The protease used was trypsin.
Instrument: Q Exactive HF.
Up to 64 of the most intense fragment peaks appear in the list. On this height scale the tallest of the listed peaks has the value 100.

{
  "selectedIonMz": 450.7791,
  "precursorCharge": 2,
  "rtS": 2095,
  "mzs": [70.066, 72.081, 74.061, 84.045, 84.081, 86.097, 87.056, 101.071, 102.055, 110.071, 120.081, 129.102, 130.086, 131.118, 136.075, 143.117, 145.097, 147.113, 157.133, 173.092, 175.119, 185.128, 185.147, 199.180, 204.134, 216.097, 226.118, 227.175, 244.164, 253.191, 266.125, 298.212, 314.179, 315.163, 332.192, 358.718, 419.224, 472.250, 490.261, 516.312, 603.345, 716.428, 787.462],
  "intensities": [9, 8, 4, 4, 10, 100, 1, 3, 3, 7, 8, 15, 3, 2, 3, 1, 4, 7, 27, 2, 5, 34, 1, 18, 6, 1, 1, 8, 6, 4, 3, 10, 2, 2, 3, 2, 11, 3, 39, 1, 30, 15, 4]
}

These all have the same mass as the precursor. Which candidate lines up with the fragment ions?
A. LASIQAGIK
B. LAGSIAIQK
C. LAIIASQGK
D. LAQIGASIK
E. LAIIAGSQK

The peptide is LAIIASQGK (C).

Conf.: 99%
Fragment assignments: 147.11 -> y(1), 204.13 -> y(2), 332.19 -> y(3), 419.22 -> y(4), 490.26 -> y(5), 603.35 -> y(6), 716.43 -> y(7), 358.72 -> y(7)²⁺, 787.46 -> y(8), 185.13 -> b(2), 298.21 -> b(3), 129.10 -> y(1)-H2O, 130.09 -> y(1)-NH3, 314.18 -> y(3)-H2O, 315.16 -> y(3)-NH3, 472.25 -> y(5)-H2O, 157.13 -> a(2), 199.18 -> int. II-CO, 216.10 -> int. SQ, 227.18 -> int. II, 84.05 -> immonium Q-NH3, 84.08 -> immonium K-NH3, 86.10 -> immonium L/I, 101.07 -> immonium Q